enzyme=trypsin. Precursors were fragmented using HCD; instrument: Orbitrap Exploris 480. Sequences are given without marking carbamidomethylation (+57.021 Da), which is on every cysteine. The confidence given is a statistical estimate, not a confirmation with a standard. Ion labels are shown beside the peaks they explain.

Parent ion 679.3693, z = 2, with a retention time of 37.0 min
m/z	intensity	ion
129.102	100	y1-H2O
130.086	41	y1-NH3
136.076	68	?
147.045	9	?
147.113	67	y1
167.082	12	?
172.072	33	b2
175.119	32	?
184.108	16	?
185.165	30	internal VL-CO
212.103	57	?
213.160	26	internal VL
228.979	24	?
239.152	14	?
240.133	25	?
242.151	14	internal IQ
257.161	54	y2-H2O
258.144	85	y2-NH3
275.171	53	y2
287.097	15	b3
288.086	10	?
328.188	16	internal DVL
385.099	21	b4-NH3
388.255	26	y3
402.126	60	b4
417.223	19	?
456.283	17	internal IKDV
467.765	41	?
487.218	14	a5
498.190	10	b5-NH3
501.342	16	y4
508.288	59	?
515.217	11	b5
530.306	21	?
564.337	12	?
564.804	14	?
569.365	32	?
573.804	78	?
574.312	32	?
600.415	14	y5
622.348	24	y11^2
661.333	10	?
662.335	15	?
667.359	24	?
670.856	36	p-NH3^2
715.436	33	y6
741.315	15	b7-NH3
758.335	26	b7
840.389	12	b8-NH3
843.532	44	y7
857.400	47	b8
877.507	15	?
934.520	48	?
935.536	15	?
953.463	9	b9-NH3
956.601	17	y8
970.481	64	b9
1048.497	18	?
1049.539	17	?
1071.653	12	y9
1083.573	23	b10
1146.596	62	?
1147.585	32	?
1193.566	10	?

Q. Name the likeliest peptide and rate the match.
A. NGDDIKDVLIQK
Match confidence: firm, 99%

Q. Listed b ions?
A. b2, b3, b4, b5, b7, b8, b9 and b10.

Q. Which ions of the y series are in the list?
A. y1, y2, y3, y4, y5, y6, y7, y8, y9 and y11.

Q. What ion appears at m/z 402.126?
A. m/z 402.126 is assigned as b4, that is, the first 4 residues (NGDD), charge 1+.

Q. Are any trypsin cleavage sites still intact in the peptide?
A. 1 altogether: after K6.